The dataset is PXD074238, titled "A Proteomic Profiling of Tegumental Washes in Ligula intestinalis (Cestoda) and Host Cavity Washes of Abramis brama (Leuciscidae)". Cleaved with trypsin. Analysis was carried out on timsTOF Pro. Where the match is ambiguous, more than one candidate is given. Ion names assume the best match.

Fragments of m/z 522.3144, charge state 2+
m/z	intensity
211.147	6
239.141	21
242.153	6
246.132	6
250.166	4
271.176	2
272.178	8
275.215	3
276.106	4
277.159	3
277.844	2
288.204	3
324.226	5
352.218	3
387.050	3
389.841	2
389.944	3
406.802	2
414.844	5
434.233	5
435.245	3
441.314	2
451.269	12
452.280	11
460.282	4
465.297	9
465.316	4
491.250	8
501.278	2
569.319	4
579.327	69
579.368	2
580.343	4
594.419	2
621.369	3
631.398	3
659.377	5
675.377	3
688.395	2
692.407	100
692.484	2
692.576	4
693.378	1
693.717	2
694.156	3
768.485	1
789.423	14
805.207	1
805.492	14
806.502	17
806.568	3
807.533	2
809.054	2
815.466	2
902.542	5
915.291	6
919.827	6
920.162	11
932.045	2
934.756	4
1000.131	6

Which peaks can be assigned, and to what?
m/z 288.204: y2
m/z 451.269: y3
m/z 579.327: y4
m/z 692.407: y5
m/z 805.492: y6
m/z 902.542: y7
m/z 239.141: b2
m/z 352.218: b3
m/z 465.316: b4
m/z 271.176: y2-NH3
m/z 434.233: y3-NH3
m/z 675.377: y5-NH3
m/z 211.147: a2
m/z 324.226: a3
m/z 242.153: LQ internal

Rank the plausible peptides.
(+27.99)-LPLLQYLR
Confidence: 85%
Runners-up: other (15%)

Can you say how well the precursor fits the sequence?
theoretical_mz=522.3160; error=-3.1 ppm.